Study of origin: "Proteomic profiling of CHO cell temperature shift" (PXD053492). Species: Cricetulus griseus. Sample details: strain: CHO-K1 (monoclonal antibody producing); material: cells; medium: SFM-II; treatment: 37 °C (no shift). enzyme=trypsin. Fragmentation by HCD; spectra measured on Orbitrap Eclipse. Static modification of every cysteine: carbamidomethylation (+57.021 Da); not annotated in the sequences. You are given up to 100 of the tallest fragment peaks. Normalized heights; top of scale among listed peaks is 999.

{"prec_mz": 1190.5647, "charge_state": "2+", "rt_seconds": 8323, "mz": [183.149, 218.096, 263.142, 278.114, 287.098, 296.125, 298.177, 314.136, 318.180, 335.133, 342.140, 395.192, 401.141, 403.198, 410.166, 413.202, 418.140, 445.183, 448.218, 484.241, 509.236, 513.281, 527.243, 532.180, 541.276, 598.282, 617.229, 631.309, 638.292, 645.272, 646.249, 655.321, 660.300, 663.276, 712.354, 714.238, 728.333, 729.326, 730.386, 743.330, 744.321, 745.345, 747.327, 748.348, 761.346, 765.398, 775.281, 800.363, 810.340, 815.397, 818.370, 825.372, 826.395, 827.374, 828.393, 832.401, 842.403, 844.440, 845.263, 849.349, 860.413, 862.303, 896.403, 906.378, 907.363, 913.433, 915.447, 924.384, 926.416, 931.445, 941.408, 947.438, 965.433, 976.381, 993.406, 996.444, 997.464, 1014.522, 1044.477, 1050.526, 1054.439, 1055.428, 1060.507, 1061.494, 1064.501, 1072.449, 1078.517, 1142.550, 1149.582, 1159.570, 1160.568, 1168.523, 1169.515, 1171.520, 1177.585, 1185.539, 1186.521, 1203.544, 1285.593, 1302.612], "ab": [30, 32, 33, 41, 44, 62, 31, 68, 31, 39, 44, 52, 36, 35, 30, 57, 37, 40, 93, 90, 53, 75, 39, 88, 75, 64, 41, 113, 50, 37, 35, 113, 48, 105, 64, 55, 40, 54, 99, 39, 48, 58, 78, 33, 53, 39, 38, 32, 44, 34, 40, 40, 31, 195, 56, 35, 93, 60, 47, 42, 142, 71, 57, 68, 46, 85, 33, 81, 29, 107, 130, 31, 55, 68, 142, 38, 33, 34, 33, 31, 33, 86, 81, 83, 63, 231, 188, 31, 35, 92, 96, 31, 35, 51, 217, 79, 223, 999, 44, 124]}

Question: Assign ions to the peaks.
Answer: {"y2": 263.14, "y6": 663.28, "y7": 849.35, "y8": 906.38, "y9": 993.41, "y11": 1203.54, "y12": 1302.61, "b4": 448.22, "b6": 660.30, "b7": 761.35, "b8": 860.41, "b9": 931.45, "b10": 1078.52, "b11": 1177.59, "y6-NH3": 646.25, "y9-NH3": 976.38, "y11-H2O": 1185.54, "y11-NH3": 1186.52, "y12-NH3": 1285.59, "b7-H2O": 743.33, "b7-NH3": 744.32, "b8-H2O": 842.40, "b9-H2O": 913.43, "b10-H2O": 1060.51, "b10-NH3": 1061.49, "b11-H2O": 1159.57, "b11-NH3": 1160.57, "a10": 1050.53, "int. YN": 278.11, "int. NGD": 287.10, "int. PDT-H2O": 296.13, "int. PIS": 298.18, "int. PDT": 314.14, "int. VAF": 318.18, "int. GYN": 335.13, "int. NGDN": 401.14, "int. PDTV": 413.20, "int. GDNM": 418.14, "int. SGWN": 445.18, "int. PDTVA": 484.24, "int. PISGW": 541.28, "int. PDTVAF": 631.31, "int. PISGWN": 655.32}

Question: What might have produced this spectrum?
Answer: {"IGYNPDTVAFVPISGWNGDNML": "firm, 99%"}